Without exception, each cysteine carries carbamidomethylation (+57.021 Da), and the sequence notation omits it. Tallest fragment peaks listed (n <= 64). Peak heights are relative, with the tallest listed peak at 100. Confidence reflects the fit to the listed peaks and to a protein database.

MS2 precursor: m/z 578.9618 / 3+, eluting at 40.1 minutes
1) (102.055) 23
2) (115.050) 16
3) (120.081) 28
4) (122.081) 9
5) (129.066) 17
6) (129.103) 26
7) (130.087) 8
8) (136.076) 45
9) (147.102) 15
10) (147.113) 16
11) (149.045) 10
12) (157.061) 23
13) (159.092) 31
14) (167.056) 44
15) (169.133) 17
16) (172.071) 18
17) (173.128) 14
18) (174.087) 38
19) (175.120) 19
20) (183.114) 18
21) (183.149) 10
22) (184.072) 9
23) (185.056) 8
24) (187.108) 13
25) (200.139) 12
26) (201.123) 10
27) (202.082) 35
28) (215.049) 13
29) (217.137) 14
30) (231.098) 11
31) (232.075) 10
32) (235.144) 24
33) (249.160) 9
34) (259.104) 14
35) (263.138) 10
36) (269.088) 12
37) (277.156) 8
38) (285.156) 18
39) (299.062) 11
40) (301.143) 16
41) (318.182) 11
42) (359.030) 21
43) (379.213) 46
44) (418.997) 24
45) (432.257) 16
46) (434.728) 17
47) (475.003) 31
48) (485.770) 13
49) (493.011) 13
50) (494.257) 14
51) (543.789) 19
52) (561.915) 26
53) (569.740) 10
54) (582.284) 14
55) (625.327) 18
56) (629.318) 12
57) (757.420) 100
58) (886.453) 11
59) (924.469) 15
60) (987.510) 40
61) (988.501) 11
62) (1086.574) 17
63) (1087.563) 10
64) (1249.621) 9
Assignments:
m/z 147.113: y(1)
m/z 432.257: y(3)
m/z 757.420: y(6)
m/z 379.213: y(6)^2+
m/z 886.453: y(7)
m/z 987.510: y(8)
m/z 494.257: y(8)^2+
m/z 1086.574: y(9)
m/z 543.789: y(9)^2+
m/z 1249.621: y(10)
m/z 625.327: y(10)^2+
m/z 202.082: b(2)
m/z 259.104: b(3)
m/z 129.103: y(1)-18
m/z 130.087: y(1)-17
m/z 434.728: y(7)-18^2+
m/z 184.072: b(2)-18
m/z 185.056: b(2)-17
m/z 174.087: a(2)
m/z 285.156: internal GNL
m/z 102.055: Imm-E
m/z 136.076: Imm-Y
Putative IDs: {"NSGNLYVTEPLDREK": "99%"}
Mods: none | Molecular formula: C74H119N21O27 | Precursor mass error: +3.0 ppm | Explained intensity: 45% | Cleavages seen: 9 of 14 | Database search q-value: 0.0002 | Measured neutral mass: 1733.864 Da | Order not shown by the fragments: N1-S2, N4-L5, P10-D12, R13-E14

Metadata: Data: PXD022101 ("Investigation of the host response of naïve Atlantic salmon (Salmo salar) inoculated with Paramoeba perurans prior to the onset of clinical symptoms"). Source organism: Salmo salar. Sample conditions: material: blood serum. Digest: trypsin. Precursors were fragmented using HCD; instrument: Q Exactive.